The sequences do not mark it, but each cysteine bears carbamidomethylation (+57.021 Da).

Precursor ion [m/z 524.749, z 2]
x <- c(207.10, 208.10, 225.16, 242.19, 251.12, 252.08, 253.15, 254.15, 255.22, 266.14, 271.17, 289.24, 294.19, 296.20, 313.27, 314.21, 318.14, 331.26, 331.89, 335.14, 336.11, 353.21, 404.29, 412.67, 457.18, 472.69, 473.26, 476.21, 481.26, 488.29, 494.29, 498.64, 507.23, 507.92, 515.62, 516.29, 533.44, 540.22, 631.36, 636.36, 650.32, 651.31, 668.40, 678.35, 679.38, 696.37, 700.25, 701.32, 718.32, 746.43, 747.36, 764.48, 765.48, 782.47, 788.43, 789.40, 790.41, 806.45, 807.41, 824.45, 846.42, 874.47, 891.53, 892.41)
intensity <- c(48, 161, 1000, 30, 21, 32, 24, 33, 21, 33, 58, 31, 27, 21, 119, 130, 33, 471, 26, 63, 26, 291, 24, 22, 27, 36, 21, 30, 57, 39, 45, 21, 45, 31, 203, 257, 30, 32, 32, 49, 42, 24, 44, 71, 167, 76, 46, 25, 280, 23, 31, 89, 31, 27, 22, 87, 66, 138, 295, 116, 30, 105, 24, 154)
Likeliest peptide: SHQYSDRR (0.99)
PTMs: none | Chemical formula: C42H65N17O15 | Cleavages seen: 4 of 7 | Source protein: Dual specificity tyrosine-phosphorylation-regulated kinase 1A (DYRK1A, Q13627) | Position in protein: 37-44 | Protein's organism: Homo sapiens | Termini: one end was not made by the enzyme
Peak assignments:
b2-H2O: 207.10
b2-NH3: 208.10
b2: 225.16
y2-H2O: 313.27
y2-NH3: 314.21
y2: 331.26
b3-H2O: 335.14
b3: 353.21
a4: 488.29
precursor-H2O++: 515.62
y5-H2O: 678.35
y5-NH3: 679.38
y5: 696.37
b6-H2O: 700.25
b6: 718.32
y6-H2O: 806.45
y6-NH3: 807.41
y6: 824.45
a7: 846.42
b7: 874.47

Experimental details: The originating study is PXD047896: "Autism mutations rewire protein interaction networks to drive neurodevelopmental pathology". Sample origin: Homo sapiens. Recorded for this sample: method: Orbitrap Fusion Lumos, label-free. Enzyme used for proteolysis: trypsin. Dissociation method: HCD. The fragment scans are low resolution (about ±0.5 m/z).